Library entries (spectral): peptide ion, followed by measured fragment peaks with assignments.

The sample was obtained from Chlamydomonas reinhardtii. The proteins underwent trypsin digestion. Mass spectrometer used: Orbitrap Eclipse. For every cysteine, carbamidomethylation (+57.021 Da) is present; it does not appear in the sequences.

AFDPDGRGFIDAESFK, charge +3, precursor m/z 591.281
159.092 / 0.05
175.087 / 0.05
181.514 / 0.16
191.118 / 0.49 a2
214.098 / 0.03
219.113 / 0.23 b2
250.153 / 0.04
263.102 / 0.08 int FD
283.144 / 0.03
284.103 / 0.09
294.181 / 0.05 y2
301.130 / 0.04
318.109 / 0.03
327.718 / 0.05
334.140 / 0.23 b3
355.170 / 0.02
362.171 / 0.02
371.241 / 0.03
373.222 / 0.03
381.214 / 0.05 y3
388.267 / 0.03
447.202 / 0.04
456.207 / 0.02
480.237 / 0.16 y13+++
499.299 / 0.21
518.580 / 0.08 y14+++
519.936 / 0.05
549.303 / 0.21
557.377 / 0.03
567.937 / 0.02
581.293 / 0.06 y5
585.968 / 0.03
613.812 / 0.22 y11++
618.372 / 0.05
646.367 / 0.27
654.430 / 0.11
671.326 / 0.06 y12++
688.374 / 0.02
696.321 / 0.06 y6
709.333 / 0.10
710.845 / 0.05 y13-H2O++
717.437 / 0.03
719.852 / 1.00 y13++
722.862 / 0.02
727.894 / 0.03
731.375 / 0.10
736.398 / 0.27
745.435 / 0.09
768.857 / 0.03 y14-NH3++
777.365 / 0.85 y14++
779.399 / 0.03
801.499 / 0.03
818.366 / 0.03
850.899 / 0.08 y15++
858.409 / 0.05
860.462 / 0.11
893.396 / 0.05
911.406 / 0.03
912.410 / 0.04
973.435 / 0.03
1008.424 / 0.02
1026.434 / 0.19
1058.487 / 0.03
1125.505 / 0.03
Match probability: 99%